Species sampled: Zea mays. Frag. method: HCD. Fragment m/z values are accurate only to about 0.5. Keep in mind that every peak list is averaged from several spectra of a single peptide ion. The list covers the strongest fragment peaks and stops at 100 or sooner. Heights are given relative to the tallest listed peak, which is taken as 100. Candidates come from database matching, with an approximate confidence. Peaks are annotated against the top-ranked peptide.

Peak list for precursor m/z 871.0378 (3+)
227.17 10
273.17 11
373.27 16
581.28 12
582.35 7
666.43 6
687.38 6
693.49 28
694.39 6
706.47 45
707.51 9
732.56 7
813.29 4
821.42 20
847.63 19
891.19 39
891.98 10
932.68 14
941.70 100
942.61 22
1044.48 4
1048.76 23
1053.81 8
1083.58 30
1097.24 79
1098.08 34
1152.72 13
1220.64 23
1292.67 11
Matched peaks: y17^2 at 941.70, y20^2 at 1097.24, y6 at 706.47, y16^2 at 891.19, y9 at 1083.58, y19-H2O^3 at 693.49, y19^2 at 1048.76, y10 at 1220.64, y7 at 821.42, y15^2 at 847.63, y3-H2O at 373.27, y17-H2O^2 at 932.68, y21-H2O^2 at 1152.72, b2-NH3 at 273.17, y6 iso1 at 707.51, b13-H2O^2 at 687.38, b7-H2O at 813.29
Interpretation: EC(+57.02)EPTITSADSEAHYVDSEVEDK, 0.90
Elemental formula: C107H163N27O47S
Calculated monoisotopic mass: 2610.0915 Da
Intensity explained: 78%
Backbone bonds with an ion: 9 of 22